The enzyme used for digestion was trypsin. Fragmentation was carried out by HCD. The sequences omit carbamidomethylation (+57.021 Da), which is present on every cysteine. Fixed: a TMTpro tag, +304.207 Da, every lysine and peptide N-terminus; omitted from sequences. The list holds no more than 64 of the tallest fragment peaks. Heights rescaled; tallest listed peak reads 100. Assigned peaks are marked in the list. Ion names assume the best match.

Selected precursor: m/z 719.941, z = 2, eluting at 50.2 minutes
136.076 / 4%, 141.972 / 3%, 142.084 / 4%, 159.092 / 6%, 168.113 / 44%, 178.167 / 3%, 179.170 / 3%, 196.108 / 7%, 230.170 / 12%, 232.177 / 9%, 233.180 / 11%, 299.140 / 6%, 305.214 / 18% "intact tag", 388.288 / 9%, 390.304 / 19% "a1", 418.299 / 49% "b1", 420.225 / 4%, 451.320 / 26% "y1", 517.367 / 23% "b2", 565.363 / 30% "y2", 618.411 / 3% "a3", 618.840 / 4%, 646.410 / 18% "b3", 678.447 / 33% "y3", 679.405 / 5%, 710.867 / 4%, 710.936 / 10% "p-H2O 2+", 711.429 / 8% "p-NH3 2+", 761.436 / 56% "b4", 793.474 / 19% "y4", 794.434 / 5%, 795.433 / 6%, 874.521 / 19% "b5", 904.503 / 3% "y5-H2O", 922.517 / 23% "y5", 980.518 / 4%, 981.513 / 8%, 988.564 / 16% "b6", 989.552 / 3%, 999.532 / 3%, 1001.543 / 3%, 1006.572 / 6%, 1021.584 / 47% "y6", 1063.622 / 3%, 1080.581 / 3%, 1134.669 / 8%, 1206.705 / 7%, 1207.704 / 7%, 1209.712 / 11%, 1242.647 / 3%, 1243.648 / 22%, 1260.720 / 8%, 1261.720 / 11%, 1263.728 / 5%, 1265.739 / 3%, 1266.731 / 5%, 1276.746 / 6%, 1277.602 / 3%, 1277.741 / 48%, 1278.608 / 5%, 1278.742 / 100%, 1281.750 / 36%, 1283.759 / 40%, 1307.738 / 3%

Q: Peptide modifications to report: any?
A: Nope.

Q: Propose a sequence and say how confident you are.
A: {"IVEDINK": "firm"}

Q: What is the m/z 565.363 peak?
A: Identity of m/z 565.363: y2 - the last 2 residues (NK), charge 1+.

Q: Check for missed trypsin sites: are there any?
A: Zero missed sites.

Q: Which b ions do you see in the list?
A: b1, b2, b3, b4, b5 and b6.

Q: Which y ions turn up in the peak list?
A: y1, y2, y3, y4, y5 and y6.